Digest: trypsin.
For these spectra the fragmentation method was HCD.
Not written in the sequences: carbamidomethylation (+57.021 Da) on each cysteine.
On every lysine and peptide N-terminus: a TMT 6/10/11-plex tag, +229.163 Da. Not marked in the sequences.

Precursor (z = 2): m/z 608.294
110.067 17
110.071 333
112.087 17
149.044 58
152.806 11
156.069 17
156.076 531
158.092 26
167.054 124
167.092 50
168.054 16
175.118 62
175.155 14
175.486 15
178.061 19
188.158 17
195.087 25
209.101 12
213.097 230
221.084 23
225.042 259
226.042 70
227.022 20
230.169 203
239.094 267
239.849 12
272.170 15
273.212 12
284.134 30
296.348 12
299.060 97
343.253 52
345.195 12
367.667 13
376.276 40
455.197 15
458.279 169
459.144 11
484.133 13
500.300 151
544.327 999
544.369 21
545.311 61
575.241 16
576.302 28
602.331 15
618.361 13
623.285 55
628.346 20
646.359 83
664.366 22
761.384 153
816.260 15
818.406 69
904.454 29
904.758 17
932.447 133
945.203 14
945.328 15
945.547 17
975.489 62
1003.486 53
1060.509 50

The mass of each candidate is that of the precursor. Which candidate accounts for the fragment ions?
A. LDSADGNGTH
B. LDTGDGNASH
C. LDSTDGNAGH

C.

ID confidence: 99%
Ion assignments:
  156.076 y1
  110.071 immonium H
  213.097 y2
  230.169 whole tag
  458.279 b2
  761.384 b5
  932.447 b7
  646.359 b4
  818.406 b6
  975.489 a8
  545.311 b3
  1003.486 b8
  343.253 b1
  1060.509 b9
  284.134 y3
  904.454 a7
  195.087 y2-18
  628.346 b4-18
  455.197 y5
  618.361 a4